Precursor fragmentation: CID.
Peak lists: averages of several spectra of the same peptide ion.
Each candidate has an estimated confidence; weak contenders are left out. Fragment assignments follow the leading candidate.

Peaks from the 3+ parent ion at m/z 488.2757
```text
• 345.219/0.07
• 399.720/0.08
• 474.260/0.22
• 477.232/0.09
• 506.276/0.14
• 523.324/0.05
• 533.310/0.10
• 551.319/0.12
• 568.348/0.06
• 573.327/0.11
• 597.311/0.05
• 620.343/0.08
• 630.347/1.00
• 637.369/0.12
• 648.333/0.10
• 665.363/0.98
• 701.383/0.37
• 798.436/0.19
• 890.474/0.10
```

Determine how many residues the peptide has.
14 residues in total.

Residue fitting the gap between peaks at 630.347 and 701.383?
The separation is 71.036, consistent with alanine (A) at residue mass 71.037.

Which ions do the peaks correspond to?
345.219: y3 +VAR
474.260: y4 +E
573.327: y5 +V
630.347: y6 +G
701.383: y7 +A
798.436: y8 +P
399.720: y8++
597.311: y12++
551.319: b5
665.363: b6 +N
890.474: b9 +PAG
533.310: b5-H2O
648.333: b6-NH3
523.324: a5
637.369: a6

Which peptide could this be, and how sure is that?
LRPPSNPAGVEVAR
Reliability: confident, 99%

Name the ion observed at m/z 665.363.
m/z 665.363 is identified as b6, representing the first 6 residues (LRPPSN), charge 1+.

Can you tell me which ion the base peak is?
Ion y6 is the peak at m/z 630.347: the last 6 residues (GVEVAR), charge 1+.